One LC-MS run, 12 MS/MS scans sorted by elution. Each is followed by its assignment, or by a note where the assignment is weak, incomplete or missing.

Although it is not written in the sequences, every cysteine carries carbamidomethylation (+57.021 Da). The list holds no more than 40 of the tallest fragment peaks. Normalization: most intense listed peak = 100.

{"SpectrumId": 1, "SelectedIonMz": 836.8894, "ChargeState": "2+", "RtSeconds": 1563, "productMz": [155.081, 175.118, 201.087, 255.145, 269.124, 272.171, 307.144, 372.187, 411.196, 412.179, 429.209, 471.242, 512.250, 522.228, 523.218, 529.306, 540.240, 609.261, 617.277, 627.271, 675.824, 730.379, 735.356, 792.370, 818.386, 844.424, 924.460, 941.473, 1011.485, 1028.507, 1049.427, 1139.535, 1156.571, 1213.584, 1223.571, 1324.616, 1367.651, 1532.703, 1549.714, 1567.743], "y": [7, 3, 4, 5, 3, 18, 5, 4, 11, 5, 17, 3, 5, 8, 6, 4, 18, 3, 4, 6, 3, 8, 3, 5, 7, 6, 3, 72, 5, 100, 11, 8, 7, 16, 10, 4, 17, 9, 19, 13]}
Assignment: none found

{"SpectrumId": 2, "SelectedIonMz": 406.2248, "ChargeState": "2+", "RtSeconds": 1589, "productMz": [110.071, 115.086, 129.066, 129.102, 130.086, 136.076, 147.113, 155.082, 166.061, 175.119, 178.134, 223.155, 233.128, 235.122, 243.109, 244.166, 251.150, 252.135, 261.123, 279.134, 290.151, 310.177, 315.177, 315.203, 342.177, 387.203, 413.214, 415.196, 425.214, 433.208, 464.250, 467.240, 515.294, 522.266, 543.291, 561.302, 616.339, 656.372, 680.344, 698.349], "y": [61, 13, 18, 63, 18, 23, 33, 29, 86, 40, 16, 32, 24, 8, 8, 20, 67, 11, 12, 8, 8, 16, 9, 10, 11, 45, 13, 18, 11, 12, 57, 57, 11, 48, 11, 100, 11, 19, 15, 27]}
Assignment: unidentified

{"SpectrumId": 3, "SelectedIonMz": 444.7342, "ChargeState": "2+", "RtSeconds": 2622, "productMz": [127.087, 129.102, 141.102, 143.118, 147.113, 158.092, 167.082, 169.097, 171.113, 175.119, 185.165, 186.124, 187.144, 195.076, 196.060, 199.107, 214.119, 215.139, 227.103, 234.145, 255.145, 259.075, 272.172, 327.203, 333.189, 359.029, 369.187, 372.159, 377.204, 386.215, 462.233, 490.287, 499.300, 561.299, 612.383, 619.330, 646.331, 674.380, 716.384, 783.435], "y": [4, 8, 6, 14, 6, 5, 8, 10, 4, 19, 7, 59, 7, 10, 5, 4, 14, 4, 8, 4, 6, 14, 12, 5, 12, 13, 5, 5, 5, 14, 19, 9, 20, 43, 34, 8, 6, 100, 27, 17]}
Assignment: IEPTLCR
Confidence in the match: very low, 30%
Alternatives: something unlisted, medium, 70%
Assignments: y_1-17 (158.092), y_1 (175.119), a_2 (215.139), y_5 (646.331)
Further peaks fit a co-eluting peptide: NVLVESAR [z=2] - b_2 (214.119), b_3 (327.203), y_3 (333.189), y_4 (462.233), y_5 (561.299), y_6 (674.380)

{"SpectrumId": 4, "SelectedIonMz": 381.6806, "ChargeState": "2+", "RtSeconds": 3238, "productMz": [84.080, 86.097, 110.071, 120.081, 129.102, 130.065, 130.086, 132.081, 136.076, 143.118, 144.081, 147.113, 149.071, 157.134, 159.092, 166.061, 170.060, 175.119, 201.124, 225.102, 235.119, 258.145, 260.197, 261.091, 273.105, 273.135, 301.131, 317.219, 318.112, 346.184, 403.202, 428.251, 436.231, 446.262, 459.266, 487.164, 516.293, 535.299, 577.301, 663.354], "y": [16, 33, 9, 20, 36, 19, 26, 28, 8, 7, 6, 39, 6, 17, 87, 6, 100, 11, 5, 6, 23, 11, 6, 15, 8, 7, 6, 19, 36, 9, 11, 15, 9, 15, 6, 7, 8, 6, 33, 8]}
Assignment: no confident match

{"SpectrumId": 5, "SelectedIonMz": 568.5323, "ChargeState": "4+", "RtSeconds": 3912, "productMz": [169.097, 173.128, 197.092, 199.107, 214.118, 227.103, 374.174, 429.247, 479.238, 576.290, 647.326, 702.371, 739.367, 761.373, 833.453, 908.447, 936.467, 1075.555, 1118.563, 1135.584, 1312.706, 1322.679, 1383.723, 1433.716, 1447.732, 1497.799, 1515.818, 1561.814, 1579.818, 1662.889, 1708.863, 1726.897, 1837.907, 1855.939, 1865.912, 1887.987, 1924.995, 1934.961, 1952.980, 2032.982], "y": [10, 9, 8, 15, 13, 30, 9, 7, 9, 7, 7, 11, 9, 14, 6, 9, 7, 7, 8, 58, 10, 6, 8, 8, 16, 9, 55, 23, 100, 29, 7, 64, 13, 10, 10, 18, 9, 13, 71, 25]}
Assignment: no reliable match

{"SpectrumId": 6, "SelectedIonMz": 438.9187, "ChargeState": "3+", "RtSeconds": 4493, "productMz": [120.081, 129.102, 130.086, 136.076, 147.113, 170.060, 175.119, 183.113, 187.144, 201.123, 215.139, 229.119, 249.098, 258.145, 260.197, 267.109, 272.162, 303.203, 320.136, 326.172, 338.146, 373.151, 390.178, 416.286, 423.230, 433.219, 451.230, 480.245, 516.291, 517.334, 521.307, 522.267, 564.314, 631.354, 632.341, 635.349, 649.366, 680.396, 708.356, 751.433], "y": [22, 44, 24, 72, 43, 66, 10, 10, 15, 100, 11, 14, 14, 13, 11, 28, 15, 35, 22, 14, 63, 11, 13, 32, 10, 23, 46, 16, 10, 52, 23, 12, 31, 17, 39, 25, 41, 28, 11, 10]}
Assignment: no peptide assigned

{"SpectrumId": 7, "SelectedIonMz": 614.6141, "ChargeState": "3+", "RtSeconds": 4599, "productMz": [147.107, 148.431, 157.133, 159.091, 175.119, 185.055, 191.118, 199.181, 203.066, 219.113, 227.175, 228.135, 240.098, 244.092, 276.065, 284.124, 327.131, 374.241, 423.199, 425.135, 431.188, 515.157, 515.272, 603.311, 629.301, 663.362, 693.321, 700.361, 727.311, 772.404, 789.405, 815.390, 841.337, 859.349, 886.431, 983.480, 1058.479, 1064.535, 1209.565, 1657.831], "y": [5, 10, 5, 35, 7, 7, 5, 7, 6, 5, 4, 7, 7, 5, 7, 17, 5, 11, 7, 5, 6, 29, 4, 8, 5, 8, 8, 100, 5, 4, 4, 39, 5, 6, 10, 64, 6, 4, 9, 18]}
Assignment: no peptide assigned

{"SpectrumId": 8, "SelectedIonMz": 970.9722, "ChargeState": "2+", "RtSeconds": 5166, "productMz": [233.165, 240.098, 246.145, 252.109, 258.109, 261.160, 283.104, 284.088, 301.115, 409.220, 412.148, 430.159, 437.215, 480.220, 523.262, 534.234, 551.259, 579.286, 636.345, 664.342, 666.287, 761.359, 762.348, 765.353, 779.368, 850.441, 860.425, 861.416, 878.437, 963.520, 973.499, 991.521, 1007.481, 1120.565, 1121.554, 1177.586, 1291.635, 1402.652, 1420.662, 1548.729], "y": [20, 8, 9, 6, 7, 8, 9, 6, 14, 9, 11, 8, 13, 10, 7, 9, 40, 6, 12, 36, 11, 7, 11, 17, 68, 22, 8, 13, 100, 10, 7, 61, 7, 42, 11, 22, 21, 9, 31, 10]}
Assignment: unassigned

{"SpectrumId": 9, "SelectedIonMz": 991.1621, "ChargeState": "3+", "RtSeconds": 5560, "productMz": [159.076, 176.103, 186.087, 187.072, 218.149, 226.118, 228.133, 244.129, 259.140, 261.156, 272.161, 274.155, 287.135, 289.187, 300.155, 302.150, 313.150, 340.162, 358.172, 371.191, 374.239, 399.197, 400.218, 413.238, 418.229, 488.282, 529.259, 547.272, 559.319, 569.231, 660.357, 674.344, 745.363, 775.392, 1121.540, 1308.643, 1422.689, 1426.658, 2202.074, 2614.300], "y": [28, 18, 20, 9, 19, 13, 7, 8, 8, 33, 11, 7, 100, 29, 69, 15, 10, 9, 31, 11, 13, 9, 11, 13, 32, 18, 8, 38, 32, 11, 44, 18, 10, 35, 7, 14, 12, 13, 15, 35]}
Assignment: no confident match

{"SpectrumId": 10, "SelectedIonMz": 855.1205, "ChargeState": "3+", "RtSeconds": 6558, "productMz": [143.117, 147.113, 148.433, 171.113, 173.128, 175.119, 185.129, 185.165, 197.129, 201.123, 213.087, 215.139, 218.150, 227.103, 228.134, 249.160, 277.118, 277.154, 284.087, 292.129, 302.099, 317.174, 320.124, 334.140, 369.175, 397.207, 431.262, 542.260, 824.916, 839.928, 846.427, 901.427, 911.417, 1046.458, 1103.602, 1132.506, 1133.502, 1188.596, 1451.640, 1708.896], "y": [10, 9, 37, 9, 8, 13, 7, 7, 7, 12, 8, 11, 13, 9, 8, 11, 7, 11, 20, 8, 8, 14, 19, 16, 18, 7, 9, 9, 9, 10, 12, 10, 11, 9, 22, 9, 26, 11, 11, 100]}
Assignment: not identified

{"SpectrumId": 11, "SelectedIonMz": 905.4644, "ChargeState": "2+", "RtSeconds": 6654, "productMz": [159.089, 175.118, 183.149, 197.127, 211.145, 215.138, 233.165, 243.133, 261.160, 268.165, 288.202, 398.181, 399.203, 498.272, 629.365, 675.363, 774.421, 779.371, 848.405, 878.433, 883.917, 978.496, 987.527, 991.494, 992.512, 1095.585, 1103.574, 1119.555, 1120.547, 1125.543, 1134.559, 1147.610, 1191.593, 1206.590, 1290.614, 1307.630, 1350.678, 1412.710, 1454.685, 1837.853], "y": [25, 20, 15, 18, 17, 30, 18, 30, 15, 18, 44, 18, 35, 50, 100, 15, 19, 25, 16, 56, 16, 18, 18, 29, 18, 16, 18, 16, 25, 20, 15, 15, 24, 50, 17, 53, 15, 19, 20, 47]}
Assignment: EIIFTSGATESNNISVK
Confidence in the match: fairly high, 90%
Assignments: a_2 (215.138), b_2 (243.133), y_9 (991.494), y_11 (1119.555), y_12 (1206.590), y_13-17 (1290.614), y_13 (1307.630), y_14 (1454.685)

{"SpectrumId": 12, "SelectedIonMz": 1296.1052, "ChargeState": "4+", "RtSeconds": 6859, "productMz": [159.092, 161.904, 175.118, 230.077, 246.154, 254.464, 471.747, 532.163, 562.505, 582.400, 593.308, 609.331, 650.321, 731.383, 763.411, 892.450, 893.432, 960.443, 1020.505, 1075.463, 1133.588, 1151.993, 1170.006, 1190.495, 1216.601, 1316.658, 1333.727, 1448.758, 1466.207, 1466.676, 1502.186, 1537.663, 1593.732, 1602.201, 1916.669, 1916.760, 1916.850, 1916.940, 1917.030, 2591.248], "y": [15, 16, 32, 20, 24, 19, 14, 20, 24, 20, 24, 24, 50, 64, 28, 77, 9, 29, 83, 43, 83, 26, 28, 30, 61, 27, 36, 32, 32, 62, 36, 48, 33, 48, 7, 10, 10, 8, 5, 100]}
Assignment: unassigned

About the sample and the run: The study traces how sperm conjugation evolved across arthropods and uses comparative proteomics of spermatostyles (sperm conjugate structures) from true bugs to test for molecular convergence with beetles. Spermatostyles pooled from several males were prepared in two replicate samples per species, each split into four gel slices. Recorded for this sample: organism: Cuerna striata; material: spermatostyles (pooled from several males); extract: SDS-PAGE gel slice, in-gel tryptic digest; fraction: gel slice 4. The peptides come from proteins digested with trypsin. Instrument used: Orbitrap Fusion Lumos.